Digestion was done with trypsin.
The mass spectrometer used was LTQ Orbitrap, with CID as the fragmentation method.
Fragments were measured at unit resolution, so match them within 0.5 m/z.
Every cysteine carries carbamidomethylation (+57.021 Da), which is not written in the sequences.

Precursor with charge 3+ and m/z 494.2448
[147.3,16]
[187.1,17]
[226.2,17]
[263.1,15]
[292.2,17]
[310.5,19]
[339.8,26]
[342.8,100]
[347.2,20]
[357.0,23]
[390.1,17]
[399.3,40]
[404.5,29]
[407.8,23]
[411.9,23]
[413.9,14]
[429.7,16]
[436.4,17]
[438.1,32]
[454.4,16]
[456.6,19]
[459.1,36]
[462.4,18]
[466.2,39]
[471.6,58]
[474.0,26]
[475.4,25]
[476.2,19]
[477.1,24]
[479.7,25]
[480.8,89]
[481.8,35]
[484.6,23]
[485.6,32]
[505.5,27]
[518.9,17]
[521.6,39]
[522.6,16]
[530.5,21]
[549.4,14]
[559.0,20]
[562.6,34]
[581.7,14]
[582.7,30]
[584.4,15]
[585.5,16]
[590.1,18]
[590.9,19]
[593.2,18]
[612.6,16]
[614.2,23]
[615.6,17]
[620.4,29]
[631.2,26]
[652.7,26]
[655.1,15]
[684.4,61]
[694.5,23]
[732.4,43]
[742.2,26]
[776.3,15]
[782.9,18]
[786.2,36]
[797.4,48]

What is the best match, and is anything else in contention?
* GTAQNPDIYFQAR (0.98)

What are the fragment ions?
342.8 b7++, 399.3 y6++ or b8++, 480.8 b9++, 505.5 y8++, 562.6 y9++, 684.4 y5 or b7, 797.4 y6 or b8

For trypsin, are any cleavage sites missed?
No.

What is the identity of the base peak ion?
The m/z 342.8 peak is b7++, meaning the first 7 residues (GTAQNPD), charge 2+.

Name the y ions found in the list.
y8 and y9.

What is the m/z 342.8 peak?
At m/z 342.8 the ion is b7++, which denotes the first 7 residues (GTAQNPD), charge 2+.